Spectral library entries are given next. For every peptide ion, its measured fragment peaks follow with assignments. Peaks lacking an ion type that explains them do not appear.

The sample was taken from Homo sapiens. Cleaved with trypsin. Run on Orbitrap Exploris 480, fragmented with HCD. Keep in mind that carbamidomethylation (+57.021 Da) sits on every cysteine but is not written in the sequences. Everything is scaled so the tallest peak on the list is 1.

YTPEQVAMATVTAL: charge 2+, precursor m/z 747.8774
peak(132.102, 0.58) y1+
peak(136.075, 0.33) Imm-Y
peak(203.139, 0.80) y2+
peak(237.123, 1.00) a2+
peak(265.118, 0.93) b2+
peak(304.186, 0.80) y3+
peak(355.158, 0.83) int. PEQ
peak(373.209, 0.29) int. ATVT
peak(454.229, 0.79) int. PEQV
peak(525.266, 0.68) int. PEQVA
peak(656.306, 0.86) int. PEQVAM
peak(700.343, 0.25) b6-H2O+
peak(718.338, 0.60) b6+
peak(771.365, 0.28) b7-H2O+
peak(789.378, 0.53) b7+
peak(920.421, 0.49) b8+
peak(991.459, 0.45) b9+
peak(1074.484, 0.61) b10-H2O+
peak(1092.493, 0.46) b10+
Est. probability: 99%